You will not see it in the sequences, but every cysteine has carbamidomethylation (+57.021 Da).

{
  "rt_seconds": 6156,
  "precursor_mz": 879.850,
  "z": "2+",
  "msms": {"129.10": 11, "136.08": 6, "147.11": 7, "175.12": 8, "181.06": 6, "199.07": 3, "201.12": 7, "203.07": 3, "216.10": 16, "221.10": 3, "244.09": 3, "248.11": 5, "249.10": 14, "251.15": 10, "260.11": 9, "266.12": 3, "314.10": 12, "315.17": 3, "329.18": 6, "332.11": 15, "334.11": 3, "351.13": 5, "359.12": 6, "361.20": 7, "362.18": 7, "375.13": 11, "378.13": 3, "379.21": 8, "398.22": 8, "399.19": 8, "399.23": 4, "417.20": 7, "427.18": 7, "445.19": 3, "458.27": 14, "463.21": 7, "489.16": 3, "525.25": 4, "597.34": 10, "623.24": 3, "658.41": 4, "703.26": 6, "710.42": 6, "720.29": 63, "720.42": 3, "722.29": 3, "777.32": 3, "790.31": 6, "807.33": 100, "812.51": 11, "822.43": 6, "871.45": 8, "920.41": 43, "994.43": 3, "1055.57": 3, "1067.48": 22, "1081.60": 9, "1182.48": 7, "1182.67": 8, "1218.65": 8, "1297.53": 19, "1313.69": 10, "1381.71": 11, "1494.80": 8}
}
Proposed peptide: SDMQDDFISPCGACR
Posterior probability: 0.99
Could also be: none close
Mods: only the fixed ones
Theoretical neutral mass: 1757.6807 Da
Cleavages seen: 10 of 14
From protein: Cytidine deaminase (CDA, P32320)
Residues: 89-103
Taxon: Homo sapiens
Measured neutral mass: 1757.685 Da
Order taken from the database: S1-D2, G12-C14
Peak labels:
* 175.12 = y1
* 201.12 = IS internal
* 203.07 = b2
* 216.10 = QD-CO internal
* 244.09 = QD internal
* 260.11 = MQ internal
* 334.11 = b3
* 359.12 = QDD internal
* 375.13 = DMQ internal
* 378.13 = DDF internal
* 463.21 = y4
* 623.24 = y5
* 703.26 = y6-NH3
* 720.29 = y6
* 807.33 = y7
* 920.41 = y8
* 1067.48 = y9
* 1297.53 = y11
Probably mixed in: ESDIMTTNGVIHVVDK (2+, m/z 879.44): y1 147.11, b3 332.11, b4 445.19, y5 597.34, y6 710.42, y10 1081.60, y12 1313.69

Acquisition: Derived from Homo sapiens. Fragmented using HCD.